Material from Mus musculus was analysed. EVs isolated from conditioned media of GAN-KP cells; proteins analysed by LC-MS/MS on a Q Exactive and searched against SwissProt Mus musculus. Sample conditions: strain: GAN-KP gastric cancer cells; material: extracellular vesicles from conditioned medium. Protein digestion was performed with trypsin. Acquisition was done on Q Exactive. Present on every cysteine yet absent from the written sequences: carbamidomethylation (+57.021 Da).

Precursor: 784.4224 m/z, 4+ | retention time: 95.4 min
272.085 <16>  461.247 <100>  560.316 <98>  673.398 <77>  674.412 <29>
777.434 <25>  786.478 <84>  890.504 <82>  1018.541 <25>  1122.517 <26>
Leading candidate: VPGPVQQALQSAEMSLDQIEQVILVGGATR
Probability: 60%
Marked peaks: 461.25 -> y5, 560.32 -> y6, 786.48 -> y8, 890.50 -> b9, 673.40 -> y7, 777.43 -> b8